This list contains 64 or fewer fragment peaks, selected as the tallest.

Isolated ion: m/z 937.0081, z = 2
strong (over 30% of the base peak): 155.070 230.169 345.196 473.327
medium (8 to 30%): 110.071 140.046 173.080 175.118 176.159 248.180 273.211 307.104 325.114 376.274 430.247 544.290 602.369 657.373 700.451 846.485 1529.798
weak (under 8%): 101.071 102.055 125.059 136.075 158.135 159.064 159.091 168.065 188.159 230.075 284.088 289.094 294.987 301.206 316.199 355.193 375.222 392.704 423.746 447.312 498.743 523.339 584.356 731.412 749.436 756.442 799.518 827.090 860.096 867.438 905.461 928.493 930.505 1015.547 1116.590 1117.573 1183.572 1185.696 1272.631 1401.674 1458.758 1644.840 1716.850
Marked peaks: y1 = 376.27, y2 = 473.33, y3 = 602.37, y4 = 731.41, y7 = 1117.57, y10 = 1458.76, y11 = 1529.80, b3 = 544.29, b4 = 657.37, b5 = 756.44, y3-H2O = 584.36, p-NH3++ = 928.49, imm. E = 102.06, imm. W = 159.09, intact tag = 230.17
Best candidate: [+229.1629]-NAEIVWAQ[+0.9840]EEPK[+229.1629], probability 70%

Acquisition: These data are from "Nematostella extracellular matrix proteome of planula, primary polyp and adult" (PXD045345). The sample under study is from Nematostella vectensis. Sample conditions: material: decellularized mesoglea (extracellular matrix). Protein cleavage by trypsin. Spectra were acquired on Q Exactive.